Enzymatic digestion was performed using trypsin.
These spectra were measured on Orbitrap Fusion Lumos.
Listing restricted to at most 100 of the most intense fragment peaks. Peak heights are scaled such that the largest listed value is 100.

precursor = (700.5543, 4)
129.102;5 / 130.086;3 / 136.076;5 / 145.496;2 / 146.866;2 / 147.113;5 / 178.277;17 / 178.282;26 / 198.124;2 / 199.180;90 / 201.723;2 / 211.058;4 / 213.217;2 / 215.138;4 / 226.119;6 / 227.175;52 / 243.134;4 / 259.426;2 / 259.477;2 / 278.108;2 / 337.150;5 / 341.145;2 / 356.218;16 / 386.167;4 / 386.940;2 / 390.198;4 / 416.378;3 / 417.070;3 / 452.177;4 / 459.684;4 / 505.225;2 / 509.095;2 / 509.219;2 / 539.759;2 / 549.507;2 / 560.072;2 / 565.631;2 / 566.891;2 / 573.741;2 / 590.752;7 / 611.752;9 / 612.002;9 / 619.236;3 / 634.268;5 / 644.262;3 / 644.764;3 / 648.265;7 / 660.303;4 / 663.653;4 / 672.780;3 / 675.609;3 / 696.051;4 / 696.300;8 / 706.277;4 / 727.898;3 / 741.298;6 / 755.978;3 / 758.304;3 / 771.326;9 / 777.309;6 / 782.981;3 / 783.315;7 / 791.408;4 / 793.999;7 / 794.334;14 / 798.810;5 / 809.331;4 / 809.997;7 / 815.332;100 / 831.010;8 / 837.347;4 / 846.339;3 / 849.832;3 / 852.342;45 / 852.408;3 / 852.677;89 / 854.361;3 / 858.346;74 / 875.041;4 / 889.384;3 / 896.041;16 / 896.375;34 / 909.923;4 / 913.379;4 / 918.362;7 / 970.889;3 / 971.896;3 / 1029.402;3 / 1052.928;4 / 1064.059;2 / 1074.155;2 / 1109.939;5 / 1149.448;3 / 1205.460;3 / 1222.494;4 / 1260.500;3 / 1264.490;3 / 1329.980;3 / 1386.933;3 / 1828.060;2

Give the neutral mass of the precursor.
Neutral mass: 2798.188 Da; formula: (m/z − 1.00728) × 4.

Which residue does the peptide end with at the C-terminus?
Lysine [K].

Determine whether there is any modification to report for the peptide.
Yes, modified as follows: oxidation on M17.

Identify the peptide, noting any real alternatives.
  IIEPQDYDKTDADDYVM(+15.99)HEDNEK (99%)

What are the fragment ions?
815.332 (y20^3); 199.180 (a2); 858.346 (y21^3); 227.175 (b2); 896.375 (y22^3 isotope); 356.218 (b3); 896.041 (y22^3); 611.752 (y20^4); 612.002 (y20^4 isotope); 771.326 (y6); 696.300 (precursor-NH3^4); 648.265 (y10^2); 783.315 (y19^3 isotope); 918.362 (y7); 590.752 (y9^2); 226.119 (PQ internal); 741.298 (y12^2); 136.076 (immonium Y); 1109.939 (y18^2); 129.102 (y1-H2O); 634.268 (y5); 147.113 (y1); 798.810 (y13^2); 390.198 (y3); 459.684 (y7^2); 215.138 (IE-CO internal); 1222.494 (y20^2); 386.167 (y6^2); 913.379 (y15^2); 243.134 (IE internal); 696.051 (precursor-H2O^4); 130.086 (y1-NH3); 619.236 (PQDYD internal); 970.889 (y16^2); 782.981 (y19^3); 854.361 (y7-CH4SO); 505.225 (y4); 341.145 (PQD internal); 509.219 (y8^2); 198.124 (PQ-CO internal)